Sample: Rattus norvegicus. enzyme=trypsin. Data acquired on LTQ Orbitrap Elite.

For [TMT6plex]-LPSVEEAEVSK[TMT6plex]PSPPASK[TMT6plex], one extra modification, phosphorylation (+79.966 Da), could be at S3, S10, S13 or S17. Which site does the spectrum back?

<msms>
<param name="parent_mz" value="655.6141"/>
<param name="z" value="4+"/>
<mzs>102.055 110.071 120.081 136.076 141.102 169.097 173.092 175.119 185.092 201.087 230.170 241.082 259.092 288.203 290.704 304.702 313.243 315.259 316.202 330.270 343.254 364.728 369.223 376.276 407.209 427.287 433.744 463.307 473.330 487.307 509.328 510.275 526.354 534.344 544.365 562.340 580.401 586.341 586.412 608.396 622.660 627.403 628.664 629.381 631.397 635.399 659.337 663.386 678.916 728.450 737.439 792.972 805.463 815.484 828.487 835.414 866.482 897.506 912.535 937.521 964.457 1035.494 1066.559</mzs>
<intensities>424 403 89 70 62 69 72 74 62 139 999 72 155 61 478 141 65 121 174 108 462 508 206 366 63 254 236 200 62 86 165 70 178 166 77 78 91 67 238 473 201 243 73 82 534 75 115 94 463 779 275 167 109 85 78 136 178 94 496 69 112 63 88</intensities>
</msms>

It is on S3, making the peptide [TMT6plex]-LPS[Phospho]VEEAEVSK[TMT6plex]PSPPASK[TMT6plex]. The assignment to S3 agrees with y9^2+ at 678.916, y11^2+ at 792.972 and b5 at 835.414, while the assignment to S10 does not. y9^2+ at 678.916, y11^2+ at 792.972 and y7 at 912.535: consistent with S3, not with S13. y5^2+ at 364.728, y4 at 631.397 and y5 at 728.450 can be explained by S3 but not by S17.

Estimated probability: 0.99
Ion assignments: 102.06 immonium E, 141.10 internal-PA-28, 169.10 internal-PA, 173.09 internal-EA-28, 185.09 internal-PS, 201.09 internal-EA, 230.17 whole tag, 241.08 internal-EE-18, 259.09 internal-EE, 315.26 a1, 316.20 y4^2+, 343.25 b1, 364.73 y5^2+, 376.28 y1, 463.31 y2, 509.33 b3-98, 526.35 internal-VSK[TMT6plex]-18, 534.34 y3, 544.37 internal-VSK[TMT6plex], 608.40 b4-98, 629.38 internal-SK[TMT6plex]PS, 631.40 y4, 635.40 y8^2+, 678.92 y9^2+, 728.45 y5, 737.44 b5-98, 792.97 y11^2+, 805.46 b11-98^2+, 815.48 y6, 828.49 y12^2+, 835.41 b5, 866.48 b6-98, 897.51 b13-98^2+, 912.54 y7, 937.52 b7-98, 964.46 b6, 1035.49 b7, 1066.56 b8-98